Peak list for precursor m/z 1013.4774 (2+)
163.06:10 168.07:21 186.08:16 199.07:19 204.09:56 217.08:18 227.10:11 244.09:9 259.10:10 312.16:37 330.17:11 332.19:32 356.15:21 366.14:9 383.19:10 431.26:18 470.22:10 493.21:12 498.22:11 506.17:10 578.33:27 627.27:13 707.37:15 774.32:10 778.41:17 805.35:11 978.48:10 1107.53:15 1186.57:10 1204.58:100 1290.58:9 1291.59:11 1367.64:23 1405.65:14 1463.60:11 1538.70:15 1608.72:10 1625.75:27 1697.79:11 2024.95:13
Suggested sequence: ESIASGNYPEEAAEFVNAK, probability 0.99
Molecular formula: C88H132N22O33
Theoretical neutral mass: 2024.9327 Da
Precursor error: +3.7 ppm
Precursor neutral mass: 2024.940 Da
Stretches of unproven order: E1-S2, G6-N7, E11-A12, N17-K19
Annotated peaks:
199.07	b2-H2O
217.08	b2
227.10	int. PE
259.10	int. SGN
312.16	b3-H2O
330.17	b3
332.19	y3
356.15	int. PEE
383.19	b4-H2O
431.26	y4
470.22	b5-H2O
498.22	int. PEEAA
578.33	y5
627.27	int. PEEAAE
707.37	y6
778.41	y7
978.48	y9
1107.53	y10
1186.57	y11-H2O
1204.58	y11
1367.64	y12
1538.70	y14
1608.72	y15-NH3
1625.75	y15

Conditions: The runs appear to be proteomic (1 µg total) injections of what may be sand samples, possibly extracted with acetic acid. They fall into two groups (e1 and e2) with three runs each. Proteolysis: trypsin. The method of fragmentation was HCD.